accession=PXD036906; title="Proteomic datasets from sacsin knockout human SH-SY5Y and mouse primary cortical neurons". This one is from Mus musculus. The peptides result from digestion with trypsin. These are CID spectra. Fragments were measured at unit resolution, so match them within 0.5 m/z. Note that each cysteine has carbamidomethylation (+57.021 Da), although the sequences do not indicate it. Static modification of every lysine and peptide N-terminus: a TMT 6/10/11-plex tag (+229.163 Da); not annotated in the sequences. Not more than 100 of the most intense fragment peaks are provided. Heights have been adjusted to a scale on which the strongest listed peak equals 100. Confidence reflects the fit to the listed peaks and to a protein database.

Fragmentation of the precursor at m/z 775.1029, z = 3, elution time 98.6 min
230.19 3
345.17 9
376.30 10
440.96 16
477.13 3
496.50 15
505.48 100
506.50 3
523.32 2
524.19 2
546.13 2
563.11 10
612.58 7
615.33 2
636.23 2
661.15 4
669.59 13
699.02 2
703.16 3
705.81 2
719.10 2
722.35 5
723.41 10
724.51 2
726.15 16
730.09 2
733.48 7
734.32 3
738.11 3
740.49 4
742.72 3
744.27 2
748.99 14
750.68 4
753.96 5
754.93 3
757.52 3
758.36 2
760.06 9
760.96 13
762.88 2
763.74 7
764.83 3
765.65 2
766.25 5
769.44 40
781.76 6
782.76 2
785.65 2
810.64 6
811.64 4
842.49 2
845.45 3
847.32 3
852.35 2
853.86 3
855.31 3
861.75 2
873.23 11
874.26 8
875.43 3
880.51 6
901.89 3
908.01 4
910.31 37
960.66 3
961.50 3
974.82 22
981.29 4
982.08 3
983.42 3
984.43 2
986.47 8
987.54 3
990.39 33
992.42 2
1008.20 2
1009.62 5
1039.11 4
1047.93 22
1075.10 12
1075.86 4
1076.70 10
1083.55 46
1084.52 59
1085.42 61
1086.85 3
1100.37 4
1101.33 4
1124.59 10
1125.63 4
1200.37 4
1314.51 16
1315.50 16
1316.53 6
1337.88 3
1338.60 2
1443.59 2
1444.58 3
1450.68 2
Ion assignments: 505.48 [y4^2], 769.44 [p-H2O^3], 910.31 [y12^2], 990.39 [y13^2], 974.82 [b13^2], 1314.51 [b10], 1315.50 [b10 13C], 726.15 [y8^2], 669.59 [y7^2], 873.23 [b6], 376.30 [y1], 563.11 [y5^2], 1124.59 [y5], 760.06 [b5], 345.17 [b1], 986.47 [b7], 874.26 [b6 13C], 733.48 [y2], 880.51 [y3], 1009.62 [y4], 1100.37 [b8], 1125.63 [y5 13C], 477.13 [a2], 703.16 [b4], 987.54 [b7 13C], 855.31 [b6-H2O], 734.32 [y2 13C], 1443.59 [b11], 1450.68 [y8]
Suggested sequence: DCPTGILNVDEFKK
Match confidence: 99%
Modifications: only the fixed ones | Monoisotopic mass: 2322.2862 Da | Bond coverage: 12 of 13 | Species: Mus musculus | Order not fixed by the main ion series: P3-T4